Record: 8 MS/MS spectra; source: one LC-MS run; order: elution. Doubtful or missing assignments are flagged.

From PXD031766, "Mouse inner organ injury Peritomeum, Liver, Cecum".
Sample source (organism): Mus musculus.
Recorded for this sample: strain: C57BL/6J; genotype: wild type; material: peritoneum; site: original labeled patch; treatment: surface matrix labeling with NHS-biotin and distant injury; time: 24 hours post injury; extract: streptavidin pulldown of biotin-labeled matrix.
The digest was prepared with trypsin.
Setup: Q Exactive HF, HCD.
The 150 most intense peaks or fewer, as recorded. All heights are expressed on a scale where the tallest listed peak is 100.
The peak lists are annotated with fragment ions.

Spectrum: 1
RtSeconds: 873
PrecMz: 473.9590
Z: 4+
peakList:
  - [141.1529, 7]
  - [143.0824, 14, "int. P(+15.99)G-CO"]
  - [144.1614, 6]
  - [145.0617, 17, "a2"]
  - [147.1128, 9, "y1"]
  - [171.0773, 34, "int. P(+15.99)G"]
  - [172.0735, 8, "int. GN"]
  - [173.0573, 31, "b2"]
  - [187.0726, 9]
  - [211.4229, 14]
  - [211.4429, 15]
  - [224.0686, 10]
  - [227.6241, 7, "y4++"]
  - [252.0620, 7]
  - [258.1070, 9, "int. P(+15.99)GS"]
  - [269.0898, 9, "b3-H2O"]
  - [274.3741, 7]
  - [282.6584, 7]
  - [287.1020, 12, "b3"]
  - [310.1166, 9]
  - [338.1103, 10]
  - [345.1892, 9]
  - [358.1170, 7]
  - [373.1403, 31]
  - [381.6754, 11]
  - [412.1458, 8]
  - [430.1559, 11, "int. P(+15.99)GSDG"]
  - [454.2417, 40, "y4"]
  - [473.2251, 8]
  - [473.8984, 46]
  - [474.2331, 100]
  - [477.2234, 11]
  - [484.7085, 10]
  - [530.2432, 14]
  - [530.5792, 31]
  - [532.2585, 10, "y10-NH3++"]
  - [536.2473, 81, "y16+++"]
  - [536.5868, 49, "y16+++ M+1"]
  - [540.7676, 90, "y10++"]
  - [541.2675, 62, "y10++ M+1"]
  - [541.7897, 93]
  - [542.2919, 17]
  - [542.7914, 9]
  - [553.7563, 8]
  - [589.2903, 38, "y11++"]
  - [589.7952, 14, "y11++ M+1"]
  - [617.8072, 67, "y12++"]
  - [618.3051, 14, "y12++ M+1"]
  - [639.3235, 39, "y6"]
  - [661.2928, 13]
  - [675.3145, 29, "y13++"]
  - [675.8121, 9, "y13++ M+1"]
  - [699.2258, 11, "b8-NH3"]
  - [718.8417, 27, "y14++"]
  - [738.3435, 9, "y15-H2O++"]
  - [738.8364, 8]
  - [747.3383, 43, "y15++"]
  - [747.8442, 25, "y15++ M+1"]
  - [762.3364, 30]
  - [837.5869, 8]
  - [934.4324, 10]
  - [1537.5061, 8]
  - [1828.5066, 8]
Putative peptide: DGNP(+15.99)GSDGPP(+15.99)GRDGQP(+15.99)GHK
Estimated confidence: moderate
Measured neutral mass: 1891.807 Da

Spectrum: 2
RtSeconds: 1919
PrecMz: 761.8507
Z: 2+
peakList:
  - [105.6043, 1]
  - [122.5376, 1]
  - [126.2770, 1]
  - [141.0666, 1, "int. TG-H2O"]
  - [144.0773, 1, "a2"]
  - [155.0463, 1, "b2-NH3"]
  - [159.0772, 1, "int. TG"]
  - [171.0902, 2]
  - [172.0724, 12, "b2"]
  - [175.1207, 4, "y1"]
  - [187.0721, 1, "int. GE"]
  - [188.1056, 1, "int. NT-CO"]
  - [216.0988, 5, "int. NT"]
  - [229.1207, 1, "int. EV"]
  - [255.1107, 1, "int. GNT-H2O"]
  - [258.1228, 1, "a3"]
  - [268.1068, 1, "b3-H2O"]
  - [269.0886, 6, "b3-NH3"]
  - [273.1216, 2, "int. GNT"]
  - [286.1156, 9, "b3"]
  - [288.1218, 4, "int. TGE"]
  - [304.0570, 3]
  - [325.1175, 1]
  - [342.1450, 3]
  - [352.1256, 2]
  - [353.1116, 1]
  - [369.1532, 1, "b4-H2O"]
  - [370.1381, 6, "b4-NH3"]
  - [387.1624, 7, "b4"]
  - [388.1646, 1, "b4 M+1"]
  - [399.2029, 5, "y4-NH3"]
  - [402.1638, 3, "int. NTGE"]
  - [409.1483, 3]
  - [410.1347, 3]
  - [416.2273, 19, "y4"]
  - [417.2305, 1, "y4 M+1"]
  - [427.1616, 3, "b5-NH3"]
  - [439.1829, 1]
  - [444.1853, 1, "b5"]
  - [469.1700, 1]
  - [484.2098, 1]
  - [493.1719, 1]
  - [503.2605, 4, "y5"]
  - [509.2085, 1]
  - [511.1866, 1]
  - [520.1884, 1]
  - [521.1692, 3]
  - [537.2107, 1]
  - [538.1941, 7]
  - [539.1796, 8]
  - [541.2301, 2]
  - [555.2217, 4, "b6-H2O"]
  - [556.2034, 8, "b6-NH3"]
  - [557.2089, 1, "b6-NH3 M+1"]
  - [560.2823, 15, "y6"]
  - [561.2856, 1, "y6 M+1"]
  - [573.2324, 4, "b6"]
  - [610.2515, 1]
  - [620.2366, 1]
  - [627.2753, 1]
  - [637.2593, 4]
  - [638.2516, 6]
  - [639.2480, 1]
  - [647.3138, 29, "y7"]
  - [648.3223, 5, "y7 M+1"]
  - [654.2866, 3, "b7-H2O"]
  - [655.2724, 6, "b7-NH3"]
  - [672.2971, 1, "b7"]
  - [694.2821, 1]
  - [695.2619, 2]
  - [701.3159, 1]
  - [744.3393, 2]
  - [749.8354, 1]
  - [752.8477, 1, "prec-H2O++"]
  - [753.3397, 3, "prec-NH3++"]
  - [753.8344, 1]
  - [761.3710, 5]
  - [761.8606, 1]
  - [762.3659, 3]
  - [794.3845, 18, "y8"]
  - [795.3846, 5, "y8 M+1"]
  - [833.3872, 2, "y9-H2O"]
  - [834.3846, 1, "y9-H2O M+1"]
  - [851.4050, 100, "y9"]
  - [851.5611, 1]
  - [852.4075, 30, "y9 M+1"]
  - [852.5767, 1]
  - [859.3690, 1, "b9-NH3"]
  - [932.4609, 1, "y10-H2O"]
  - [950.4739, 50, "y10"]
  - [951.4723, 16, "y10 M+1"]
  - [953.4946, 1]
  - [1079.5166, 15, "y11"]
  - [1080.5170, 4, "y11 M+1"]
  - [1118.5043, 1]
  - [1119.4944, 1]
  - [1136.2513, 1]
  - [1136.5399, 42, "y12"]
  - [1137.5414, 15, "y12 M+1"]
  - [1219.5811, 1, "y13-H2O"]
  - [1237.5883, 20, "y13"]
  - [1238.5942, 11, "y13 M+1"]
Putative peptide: NGNTGEVGFSGSP(+15.99)GAR
Estimated confidence: moderate
Measured neutral mass: 1521.687 Da

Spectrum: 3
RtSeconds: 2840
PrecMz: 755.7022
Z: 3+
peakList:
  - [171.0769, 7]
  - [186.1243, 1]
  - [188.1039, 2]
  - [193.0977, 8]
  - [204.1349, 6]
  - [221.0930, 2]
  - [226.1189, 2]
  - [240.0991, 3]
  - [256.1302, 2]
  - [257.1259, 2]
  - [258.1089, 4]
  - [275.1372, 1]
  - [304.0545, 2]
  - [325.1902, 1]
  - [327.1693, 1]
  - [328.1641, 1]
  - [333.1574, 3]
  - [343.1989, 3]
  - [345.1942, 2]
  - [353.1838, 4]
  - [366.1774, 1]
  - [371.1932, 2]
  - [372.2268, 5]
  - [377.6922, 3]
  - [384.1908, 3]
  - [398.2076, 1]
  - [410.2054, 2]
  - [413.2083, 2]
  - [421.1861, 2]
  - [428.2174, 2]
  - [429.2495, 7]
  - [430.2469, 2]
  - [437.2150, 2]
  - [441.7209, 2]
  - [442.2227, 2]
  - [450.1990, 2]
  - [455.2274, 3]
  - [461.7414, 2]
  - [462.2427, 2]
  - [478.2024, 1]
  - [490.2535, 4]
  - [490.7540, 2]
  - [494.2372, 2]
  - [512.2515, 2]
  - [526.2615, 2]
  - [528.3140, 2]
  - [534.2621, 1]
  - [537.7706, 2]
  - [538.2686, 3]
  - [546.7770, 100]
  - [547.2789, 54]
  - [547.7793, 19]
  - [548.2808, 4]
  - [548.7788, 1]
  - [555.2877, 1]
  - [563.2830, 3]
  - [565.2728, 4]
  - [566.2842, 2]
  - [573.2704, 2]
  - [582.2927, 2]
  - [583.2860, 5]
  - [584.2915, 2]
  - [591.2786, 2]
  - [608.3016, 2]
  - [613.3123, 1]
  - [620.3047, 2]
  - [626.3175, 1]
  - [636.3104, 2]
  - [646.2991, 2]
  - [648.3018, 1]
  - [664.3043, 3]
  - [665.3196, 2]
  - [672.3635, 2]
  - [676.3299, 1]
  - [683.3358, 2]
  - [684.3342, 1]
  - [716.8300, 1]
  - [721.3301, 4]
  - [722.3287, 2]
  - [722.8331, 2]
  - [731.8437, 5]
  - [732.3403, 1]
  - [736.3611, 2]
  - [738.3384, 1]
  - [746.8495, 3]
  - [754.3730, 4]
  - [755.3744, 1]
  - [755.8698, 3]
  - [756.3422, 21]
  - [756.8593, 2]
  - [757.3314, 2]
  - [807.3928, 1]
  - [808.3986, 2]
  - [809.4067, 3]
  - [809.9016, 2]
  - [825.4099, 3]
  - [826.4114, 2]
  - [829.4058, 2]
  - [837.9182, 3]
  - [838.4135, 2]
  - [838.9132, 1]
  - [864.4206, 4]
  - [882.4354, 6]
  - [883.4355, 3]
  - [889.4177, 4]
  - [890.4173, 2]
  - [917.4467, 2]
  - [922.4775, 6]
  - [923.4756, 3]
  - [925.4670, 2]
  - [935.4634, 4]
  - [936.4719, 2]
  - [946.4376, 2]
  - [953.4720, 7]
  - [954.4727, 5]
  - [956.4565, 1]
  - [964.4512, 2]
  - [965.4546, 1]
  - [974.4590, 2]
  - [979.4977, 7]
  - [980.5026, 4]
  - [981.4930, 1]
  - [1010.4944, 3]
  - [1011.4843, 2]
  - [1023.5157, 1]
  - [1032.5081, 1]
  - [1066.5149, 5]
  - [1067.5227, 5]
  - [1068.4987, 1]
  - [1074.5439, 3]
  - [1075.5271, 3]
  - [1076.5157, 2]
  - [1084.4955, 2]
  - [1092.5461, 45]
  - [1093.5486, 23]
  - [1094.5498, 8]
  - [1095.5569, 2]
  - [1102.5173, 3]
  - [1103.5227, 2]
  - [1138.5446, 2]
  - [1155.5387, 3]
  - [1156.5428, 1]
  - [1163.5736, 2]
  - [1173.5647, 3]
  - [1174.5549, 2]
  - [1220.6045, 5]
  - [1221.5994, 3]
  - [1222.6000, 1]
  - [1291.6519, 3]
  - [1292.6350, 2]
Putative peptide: unassigned
Measured neutral mass: 2264.085 Da

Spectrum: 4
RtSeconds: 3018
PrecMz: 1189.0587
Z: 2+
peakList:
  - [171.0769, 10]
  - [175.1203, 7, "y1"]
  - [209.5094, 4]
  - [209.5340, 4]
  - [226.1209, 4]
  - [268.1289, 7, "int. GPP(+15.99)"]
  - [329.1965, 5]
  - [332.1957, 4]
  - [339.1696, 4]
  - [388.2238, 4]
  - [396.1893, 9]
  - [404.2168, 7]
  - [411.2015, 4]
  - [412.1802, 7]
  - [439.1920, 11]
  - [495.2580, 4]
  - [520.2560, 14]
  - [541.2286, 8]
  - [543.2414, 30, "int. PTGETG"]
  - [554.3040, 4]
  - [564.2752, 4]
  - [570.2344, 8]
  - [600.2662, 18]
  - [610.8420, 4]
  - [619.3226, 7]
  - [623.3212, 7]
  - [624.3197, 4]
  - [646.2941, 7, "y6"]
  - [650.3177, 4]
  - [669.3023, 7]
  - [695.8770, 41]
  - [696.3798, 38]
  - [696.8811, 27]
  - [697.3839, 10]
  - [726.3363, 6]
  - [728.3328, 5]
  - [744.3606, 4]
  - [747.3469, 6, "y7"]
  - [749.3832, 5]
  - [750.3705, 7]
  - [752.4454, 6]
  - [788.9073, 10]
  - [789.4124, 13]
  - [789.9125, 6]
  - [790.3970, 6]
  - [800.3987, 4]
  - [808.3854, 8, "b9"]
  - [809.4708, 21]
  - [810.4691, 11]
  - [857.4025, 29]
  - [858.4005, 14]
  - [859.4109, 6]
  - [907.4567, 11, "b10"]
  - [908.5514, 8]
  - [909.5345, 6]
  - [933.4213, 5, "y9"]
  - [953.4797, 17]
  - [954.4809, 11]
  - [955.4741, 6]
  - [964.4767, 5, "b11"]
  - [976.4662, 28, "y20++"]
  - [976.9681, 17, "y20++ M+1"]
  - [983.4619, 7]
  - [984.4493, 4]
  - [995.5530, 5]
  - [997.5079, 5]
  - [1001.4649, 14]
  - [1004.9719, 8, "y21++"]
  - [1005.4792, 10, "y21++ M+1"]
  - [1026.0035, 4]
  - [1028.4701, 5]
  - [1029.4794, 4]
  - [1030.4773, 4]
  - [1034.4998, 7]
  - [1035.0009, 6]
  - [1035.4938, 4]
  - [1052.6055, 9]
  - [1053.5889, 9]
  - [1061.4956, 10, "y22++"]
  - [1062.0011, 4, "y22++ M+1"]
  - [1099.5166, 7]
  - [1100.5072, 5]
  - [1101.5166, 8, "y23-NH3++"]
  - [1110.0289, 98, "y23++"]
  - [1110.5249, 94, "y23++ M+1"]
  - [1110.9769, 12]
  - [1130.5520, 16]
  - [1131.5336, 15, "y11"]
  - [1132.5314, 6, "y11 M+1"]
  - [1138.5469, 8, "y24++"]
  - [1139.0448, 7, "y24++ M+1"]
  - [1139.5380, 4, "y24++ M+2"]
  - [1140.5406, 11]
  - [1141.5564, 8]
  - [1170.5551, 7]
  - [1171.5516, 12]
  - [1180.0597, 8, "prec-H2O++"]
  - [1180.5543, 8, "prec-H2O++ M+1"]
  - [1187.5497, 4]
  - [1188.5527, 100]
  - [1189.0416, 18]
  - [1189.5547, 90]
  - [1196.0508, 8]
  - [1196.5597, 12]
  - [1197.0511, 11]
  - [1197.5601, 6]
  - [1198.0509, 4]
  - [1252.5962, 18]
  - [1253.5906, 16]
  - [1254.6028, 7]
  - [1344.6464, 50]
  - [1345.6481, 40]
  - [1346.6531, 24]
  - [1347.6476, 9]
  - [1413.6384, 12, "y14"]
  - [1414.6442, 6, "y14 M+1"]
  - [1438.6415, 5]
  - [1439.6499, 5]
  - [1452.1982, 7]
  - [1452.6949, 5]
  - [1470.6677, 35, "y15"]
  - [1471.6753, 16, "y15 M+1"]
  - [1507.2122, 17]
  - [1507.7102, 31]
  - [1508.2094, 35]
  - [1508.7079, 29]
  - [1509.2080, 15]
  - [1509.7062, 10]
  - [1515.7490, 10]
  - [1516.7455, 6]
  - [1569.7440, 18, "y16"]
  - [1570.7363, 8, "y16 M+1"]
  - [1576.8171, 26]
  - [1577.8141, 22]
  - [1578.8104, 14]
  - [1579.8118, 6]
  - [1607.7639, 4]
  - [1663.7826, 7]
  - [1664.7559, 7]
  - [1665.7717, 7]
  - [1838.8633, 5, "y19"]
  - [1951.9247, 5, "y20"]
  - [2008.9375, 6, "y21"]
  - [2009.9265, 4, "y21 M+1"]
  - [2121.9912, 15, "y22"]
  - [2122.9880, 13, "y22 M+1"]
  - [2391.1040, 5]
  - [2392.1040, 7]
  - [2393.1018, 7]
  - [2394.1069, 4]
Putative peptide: TGPP(+15.99)GP(+15.99)P(+15.99)GVVGPQGPTGETGPMGER
Estimated confidence: moderate
Measured neutral mass: 2376.103 Da

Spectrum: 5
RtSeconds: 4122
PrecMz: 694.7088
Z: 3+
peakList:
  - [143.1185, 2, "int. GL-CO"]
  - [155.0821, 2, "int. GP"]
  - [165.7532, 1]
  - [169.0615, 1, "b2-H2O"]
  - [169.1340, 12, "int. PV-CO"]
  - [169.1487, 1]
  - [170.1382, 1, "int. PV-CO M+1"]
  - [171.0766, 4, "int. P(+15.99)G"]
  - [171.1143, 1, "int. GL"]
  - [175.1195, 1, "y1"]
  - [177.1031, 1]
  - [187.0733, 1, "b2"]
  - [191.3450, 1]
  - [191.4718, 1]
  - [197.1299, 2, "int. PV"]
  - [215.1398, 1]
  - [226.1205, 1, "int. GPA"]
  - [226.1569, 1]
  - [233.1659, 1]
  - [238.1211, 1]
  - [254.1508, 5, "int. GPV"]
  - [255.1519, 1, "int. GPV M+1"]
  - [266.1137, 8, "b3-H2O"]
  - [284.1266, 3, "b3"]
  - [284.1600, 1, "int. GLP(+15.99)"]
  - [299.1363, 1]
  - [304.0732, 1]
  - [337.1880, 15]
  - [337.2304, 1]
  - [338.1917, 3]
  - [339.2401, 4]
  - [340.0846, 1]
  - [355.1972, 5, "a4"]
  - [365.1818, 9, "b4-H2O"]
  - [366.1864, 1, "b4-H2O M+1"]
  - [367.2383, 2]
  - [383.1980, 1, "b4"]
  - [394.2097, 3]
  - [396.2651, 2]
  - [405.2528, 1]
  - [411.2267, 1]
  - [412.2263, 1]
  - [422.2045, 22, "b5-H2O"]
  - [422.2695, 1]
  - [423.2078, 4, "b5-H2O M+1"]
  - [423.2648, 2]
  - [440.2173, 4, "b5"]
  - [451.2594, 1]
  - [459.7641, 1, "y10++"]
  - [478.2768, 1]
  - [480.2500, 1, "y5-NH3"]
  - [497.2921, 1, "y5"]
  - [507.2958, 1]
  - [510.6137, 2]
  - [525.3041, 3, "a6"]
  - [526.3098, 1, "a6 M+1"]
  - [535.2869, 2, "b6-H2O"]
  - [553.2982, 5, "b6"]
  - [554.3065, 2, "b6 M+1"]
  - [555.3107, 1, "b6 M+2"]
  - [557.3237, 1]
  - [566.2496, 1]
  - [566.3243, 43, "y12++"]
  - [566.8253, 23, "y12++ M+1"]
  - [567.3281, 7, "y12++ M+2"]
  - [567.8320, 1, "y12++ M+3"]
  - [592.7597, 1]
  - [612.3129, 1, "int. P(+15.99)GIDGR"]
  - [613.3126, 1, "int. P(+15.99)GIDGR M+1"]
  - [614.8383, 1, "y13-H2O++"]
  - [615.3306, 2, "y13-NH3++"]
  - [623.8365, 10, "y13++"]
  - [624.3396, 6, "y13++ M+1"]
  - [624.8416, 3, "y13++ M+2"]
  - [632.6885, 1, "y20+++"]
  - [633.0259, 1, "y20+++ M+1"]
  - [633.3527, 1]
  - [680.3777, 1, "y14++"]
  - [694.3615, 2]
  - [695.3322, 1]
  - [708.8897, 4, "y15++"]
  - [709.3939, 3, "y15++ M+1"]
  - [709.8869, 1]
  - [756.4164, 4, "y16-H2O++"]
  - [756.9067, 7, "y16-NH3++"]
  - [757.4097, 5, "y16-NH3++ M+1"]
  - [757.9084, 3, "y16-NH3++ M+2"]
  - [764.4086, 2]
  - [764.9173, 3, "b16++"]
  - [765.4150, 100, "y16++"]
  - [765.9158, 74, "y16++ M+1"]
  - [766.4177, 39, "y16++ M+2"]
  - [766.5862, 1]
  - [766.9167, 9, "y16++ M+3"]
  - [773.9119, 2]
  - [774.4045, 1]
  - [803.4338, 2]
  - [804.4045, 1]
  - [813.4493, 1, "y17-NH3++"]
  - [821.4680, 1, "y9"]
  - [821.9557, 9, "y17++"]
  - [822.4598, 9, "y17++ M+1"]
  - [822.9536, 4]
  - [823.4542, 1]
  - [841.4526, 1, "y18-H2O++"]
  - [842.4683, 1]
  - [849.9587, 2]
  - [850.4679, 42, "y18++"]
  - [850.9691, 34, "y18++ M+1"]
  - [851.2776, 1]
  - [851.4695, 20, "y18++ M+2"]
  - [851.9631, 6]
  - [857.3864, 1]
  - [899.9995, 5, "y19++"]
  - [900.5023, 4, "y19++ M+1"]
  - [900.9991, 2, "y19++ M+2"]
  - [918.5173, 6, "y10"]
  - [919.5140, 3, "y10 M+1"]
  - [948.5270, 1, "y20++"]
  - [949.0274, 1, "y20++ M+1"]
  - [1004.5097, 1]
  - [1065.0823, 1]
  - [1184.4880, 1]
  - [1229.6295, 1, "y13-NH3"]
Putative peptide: EGPVGLP(+15.99)GIDGRPGPIGPAGPR
Estimated confidence: weak
Measured neutral mass: 2081.105 Da

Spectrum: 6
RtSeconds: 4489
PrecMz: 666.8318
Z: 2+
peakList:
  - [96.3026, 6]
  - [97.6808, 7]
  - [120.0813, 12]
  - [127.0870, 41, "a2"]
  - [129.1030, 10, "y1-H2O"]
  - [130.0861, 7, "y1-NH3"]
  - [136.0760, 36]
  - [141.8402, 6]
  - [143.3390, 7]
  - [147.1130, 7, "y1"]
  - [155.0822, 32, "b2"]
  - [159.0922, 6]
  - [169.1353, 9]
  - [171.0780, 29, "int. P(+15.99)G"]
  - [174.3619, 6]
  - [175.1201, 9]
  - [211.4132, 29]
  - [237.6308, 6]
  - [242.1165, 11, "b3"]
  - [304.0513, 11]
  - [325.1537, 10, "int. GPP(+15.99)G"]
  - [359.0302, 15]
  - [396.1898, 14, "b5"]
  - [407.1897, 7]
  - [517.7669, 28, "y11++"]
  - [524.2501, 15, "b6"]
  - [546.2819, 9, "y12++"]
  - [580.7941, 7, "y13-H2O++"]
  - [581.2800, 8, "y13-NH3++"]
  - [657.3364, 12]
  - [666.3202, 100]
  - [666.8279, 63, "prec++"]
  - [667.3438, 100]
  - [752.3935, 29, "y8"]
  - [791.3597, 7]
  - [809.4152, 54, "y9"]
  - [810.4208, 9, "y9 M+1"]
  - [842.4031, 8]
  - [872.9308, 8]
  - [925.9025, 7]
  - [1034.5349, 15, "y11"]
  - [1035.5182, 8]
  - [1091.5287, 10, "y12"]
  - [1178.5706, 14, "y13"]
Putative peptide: GPSGPQGPSGPP(+15.99)GPK
Estimated confidence: weak
Measured neutral mass: 1331.649 Da

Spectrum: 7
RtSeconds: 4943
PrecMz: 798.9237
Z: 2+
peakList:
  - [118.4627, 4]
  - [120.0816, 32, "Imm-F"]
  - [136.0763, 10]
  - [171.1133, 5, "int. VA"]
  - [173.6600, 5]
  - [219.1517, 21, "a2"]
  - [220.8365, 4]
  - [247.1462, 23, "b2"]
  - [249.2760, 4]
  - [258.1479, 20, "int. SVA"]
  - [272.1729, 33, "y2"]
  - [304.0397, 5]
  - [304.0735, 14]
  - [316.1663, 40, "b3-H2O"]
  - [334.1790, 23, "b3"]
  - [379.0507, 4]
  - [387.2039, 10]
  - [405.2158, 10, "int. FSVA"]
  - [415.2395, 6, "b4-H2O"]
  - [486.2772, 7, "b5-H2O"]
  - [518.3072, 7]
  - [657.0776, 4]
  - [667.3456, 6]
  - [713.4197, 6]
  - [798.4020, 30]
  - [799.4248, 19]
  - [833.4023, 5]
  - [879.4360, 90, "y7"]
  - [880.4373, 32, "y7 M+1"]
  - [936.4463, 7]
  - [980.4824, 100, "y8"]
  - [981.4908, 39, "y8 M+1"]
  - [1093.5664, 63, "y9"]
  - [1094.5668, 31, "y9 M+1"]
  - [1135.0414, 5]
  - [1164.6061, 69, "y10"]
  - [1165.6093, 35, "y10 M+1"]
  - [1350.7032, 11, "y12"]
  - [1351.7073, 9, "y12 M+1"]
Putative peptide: VFSVAITPDH(+15.99)LEPR
Estimated confidence: weak
Alternative assignments: VFSVAITP(+15.99)DHLEPR (very weak)
Measured neutral mass: 1595.833 Da

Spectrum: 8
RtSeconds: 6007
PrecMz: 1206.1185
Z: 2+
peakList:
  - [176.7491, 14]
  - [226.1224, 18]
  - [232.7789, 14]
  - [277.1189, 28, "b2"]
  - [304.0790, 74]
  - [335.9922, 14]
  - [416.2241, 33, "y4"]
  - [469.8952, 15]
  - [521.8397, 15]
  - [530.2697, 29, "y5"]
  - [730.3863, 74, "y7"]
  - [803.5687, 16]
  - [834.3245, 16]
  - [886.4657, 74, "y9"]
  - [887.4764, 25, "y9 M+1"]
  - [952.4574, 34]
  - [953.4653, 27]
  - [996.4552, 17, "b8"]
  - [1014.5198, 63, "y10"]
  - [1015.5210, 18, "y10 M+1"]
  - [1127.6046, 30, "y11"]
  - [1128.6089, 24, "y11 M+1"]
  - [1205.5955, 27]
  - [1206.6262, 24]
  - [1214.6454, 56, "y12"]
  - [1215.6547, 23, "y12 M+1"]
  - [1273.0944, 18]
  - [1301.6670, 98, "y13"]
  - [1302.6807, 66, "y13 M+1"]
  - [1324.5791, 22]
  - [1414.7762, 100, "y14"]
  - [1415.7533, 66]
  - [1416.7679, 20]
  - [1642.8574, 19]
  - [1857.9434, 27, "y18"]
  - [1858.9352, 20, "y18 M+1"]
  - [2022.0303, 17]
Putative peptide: FEIYSENILSSLQGVTVNGPSR selected as M+1
Estimated confidence: very strong
Chemical formula: C106H168N28O36 | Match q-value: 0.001 | Species: Mus musculus | Measured neutral mass: 2410.222 Da (M+1 peak) | Residues whose order the peaks leave open: F1-E2, I3-Y4, S5-I8, G14-V15, T16-V17, G19-R22